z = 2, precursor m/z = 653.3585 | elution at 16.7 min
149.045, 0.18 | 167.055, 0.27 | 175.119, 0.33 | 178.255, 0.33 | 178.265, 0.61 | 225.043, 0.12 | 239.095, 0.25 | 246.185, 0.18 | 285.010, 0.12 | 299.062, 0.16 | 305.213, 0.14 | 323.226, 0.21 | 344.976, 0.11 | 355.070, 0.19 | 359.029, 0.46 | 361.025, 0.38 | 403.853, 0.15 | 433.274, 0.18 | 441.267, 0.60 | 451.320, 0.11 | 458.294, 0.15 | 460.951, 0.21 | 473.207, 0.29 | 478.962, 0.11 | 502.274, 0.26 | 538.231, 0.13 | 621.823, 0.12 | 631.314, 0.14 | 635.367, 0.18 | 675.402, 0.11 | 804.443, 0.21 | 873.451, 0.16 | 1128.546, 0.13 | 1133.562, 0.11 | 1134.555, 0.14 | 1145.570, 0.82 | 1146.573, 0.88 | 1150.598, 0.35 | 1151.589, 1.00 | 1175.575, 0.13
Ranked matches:
  (tmtpro)-QLEEAQQR [probable]
Formula: C48[13C]7H93N15[15N]2O19
Monoisotopic mass: 1304.7009 Da
Share of listed intensity explained: 14%
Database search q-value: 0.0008
Species: Mus musculus
Neutral mass: 1304.702 Da
Assignments:
149.045, 0.18 ? | 167.055, 0.27 ? | 175.119, 0.33 y1 | 178.255, 0.33 ? | 178.265, 0.61 ? | 225.043, 0.12 ? | 239.095, 0.25 ? | 246.185, 0.18 ? | 285.010, 0.12 ? | 299.062, 0.16 ? | 305.213, 0.14 whole tag | 323.226, 0.21 ? | 344.976, 0.11 ? | 355.070, 0.19 ? | 359.029, 0.46 ? | 361.025, 0.38 ? | 403.853, 0.15 ? | 433.274, 0.18 b1 | 441.267, 0.60 ? | 451.320, 0.11 ? | 458.294, 0.15 ? | 460.951, 0.21 ? | 473.207, 0.29 ? | 478.962, 0.11 ? | 502.274, 0.26 y4 | 538.231, 0.13 ? | 621.823, 0.12 ? | 631.314, 0.14 y5 | 635.367, 0.18 ? | 675.402, 0.11 b3 | 804.443, 0.21 b4 | 873.451, 0.16 y7 | 1128.546, 0.13 ? | 1133.562, 0.11 ? | 1134.555, 0.14 ? | 1145.570, 0.82 ? | 1146.573, 0.88 ? | 1150.598, 0.35 ? | 1151.589, 1.00 ? | 1175.575, 0.13 ?

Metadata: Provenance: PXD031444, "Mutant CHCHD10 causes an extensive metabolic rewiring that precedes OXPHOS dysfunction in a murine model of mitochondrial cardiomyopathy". Sample: Mus musculus. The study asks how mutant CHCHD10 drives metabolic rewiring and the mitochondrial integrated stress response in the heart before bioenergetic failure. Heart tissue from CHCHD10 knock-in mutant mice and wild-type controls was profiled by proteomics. Sample conditions: material: heart. The protein sample was treated with trypsin for digestion. Setup: Orbitrap Fusion Lumos, HCD.